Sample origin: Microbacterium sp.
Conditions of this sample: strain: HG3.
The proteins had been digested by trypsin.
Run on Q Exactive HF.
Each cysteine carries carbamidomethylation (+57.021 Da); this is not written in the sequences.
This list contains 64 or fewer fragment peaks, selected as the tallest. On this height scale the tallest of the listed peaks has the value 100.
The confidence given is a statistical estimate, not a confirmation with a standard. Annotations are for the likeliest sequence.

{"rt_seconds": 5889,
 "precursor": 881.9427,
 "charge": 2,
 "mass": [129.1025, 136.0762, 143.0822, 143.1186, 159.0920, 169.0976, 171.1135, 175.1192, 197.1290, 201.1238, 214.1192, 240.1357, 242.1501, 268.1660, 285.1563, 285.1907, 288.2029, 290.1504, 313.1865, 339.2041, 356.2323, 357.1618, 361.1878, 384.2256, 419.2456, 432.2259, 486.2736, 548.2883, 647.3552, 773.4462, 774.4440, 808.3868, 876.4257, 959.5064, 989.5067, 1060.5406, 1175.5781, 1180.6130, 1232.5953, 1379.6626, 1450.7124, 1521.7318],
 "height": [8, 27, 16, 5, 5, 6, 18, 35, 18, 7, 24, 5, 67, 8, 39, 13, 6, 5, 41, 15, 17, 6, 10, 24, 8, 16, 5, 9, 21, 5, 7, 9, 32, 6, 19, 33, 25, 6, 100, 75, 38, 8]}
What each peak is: [(175.1192, "y1 +R"), (288.2029, "y2 +L"), (419.2456, "y3 +M"), (548.2883, "y4 +E"), (647.3552, "y5 +V"), (876.4257, "y7 +ND"), (989.5067, "y8 +L"), (1060.5406, "y9 +A"), (1175.5781, "y10 +D"), (1232.5953, "y11 +G"), (1379.6626, "y12 +F"), (1450.7124, "y13 +A"), (1521.7318, "y14 +A"), (143.0822, "b2 +AA"), (242.1501, "b3 +V"), (313.1865, "b4 +A"), (384.2256, "b5 +A"), (285.1907, "a4"), (356.2323, "a5"), (143.1186, "int. AV-CO"), (171.1135, "int. AV"), (290.1504, "int. AAF")]
Matches: {"AAVAAFGDALNDVEMLR": 0.99}
Modified residues: none
Elemental formula: C76H123N21O25S
Precursor error: -0.6 ppm
Matched intensity: 72%
Bond coverage: 14 of 16
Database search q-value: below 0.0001
Observed mass: 1761.871 Da
Order not shown by the fragments: N11-D12